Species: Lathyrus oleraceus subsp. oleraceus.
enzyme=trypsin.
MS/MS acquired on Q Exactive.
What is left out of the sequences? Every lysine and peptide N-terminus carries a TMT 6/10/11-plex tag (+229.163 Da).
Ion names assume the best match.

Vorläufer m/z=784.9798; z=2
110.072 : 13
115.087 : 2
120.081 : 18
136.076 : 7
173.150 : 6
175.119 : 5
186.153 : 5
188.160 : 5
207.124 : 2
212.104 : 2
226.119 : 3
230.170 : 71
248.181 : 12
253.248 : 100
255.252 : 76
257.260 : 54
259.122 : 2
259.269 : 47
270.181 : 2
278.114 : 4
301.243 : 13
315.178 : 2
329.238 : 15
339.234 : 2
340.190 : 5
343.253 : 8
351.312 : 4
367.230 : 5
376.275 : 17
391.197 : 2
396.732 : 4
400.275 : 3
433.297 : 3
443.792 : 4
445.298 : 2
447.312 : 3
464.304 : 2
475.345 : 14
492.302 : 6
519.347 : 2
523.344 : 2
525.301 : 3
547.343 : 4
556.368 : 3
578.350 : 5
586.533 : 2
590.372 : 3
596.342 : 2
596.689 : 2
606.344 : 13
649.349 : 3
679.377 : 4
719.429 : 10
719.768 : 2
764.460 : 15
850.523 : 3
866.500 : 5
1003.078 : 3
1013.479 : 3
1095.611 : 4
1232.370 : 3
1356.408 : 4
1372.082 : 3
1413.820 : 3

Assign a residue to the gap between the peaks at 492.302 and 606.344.
Observed difference: 114.042. Matching residue: asparagine (N). Residue mass: 114.043.

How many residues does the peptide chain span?
Number of residues: 9.

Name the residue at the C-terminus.
Lysine, written K.

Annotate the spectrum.
120.081  imm F
136.076  imm Y
230.170  cleaved tag
301.243  a1
329.238  b1
376.275  y1
464.304  a2
475.345  y2
492.302  b2
578.350  a3
590.372  y3
606.344  b3
719.429  b4
850.523  y5
866.500  b5

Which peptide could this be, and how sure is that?
VYNLFLDVK
Conf.: 99%

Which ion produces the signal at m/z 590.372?
At m/z 590.372 the ion is y3, which denotes the last 3 residues (DVK), charge 1+.

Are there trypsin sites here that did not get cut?
It has none.

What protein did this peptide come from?
RuvB-like helicase (KIW84_032514, A0A9D4XTH2, Pisum sativum), residues 453 to 461; the same sequence is also encoded elsewhere (other genes: 1).

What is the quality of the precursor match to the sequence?
By calculation the m/z is 784.9763, which means an error of +4.5 ppm.